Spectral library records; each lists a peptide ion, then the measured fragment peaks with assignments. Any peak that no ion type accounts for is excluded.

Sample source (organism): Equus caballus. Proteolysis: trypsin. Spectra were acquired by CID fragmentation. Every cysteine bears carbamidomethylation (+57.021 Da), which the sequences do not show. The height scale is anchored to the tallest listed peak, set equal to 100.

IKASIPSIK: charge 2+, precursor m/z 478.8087
129.102 100 [y1-H2O]
715.429 41 [y7]
242.187 23 [b2]
422.270 18 [y8(2+)]
147.112 17 [y1]
86.096 17 [L/I immonium]
444.277 14 [y4]
644.397 9 [y6]
70.063 5 [P immonium]
557.359 5 [y5]
313.224 5 [b3]
400.251 4 [b4]
413.756 2 [y8-NH3(2+)]
413.258 2 [y8-H2O(2+)]
260.195 1 [y2]
470.299 1 [prec-NH3(2+)]
810.519 1 [b8]
Estimated confidence: very high

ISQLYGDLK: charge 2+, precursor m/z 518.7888
86.096 100 [L/I immonium]
425.240 92 [b4-NH3]
418.728 38 [y7(2+)]
424.251 28 [b4-H2O]
595.311 25 [y5]
708.396 22 [y6]
509.779 22 [prec-H2O(2+)]
101.070 20 [Q immonium]
129.104 12 [y1-H2O]
201.121 11 [b2]
442.264 11 [b4]
84.081 8 [K-NH3 immonium]
836.454 8 [y7]
923.485 7 [y8]
311.167 7 [b3-H2O]
329.180 7 [b3]
432.252 6 [y4]
136.073 6 [Y immonium]
414.270 3 [a4]
84.043 2 [Q-NH3 immonium]
Estimated confidence: high